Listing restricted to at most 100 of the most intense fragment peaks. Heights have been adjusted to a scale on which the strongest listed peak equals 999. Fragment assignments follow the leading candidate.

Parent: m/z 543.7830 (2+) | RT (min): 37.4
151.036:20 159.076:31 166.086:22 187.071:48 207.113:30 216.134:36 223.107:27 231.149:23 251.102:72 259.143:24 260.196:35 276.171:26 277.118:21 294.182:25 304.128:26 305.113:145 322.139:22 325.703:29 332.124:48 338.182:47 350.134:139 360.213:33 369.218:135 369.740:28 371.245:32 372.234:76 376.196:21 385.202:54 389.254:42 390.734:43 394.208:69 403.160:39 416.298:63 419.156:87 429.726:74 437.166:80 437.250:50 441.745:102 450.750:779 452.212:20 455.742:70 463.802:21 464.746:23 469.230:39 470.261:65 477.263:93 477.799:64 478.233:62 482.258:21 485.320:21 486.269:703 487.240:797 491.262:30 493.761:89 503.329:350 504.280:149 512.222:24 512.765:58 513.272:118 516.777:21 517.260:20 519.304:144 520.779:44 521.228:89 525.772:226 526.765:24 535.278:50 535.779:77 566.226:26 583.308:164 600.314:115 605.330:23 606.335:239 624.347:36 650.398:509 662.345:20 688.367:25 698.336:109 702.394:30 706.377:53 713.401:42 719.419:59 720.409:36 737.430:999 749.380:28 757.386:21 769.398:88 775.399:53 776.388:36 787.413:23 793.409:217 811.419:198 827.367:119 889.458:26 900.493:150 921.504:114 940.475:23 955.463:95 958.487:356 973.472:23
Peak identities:
260.196 y2
416.298 y3
503.329 y4
650.398 y5
325.703 y5++
737.430 y6
369.218 y6++
900.493 y7
450.750 y7++
486.269 y8++
187.071 b2
350.134 b3
437.166 b4
827.367 b7
955.463 b8
478.233 b8++
485.320 y4-H2O
719.419 y6-H2O
720.409 y6-NH3
360.213 y6-H2O++
441.745 y7-H2O++
477.263 y8-H2O++
332.124 b3-H2O
419.156 b4-H2O
566.226 b5-H2O
469.230 b8-H2O++
159.076 a2
322.139 a3
223.107 int YS-CO
251.102 int YS
372.234 int SRK
519.304 int FSRK
Peptide call: DAYSFSRKI (confident)
Mods: none; Molecular formula: C49H75N13O15; Calculated mass: 1085.5506 Da; Error: +0.8 ppm; Bonds covered: 8 of 8; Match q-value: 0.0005; Protein: Condensin complex subunit 1 (NCAPD2, Q15021); Protein positions: 626-634; Protein's organism: Homo sapiens; Precursor neutral mass: 1085.551 Da
Further peaks fit a co-eluting peptide: KFIDTTSKF, 2+, precursor 543.80. Ions: y1 166.086, b2 276.171, y2 294.182, b3 389.254, y4 482.258, b4 504.280, y5 583.308, b5 605.330, y6 698.336, b6 706.377, b7 793.409, y7 811.419, b8 921.504, y8 958.487

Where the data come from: Sample source (organism): Homo sapiens. Sample details: extract: HLA ligand immunoaffinity purification; method: Orbitrap Fusion Lumos DDA. Protease treatment was omitted before the peptides were measured. Peptide fragmentation: CID.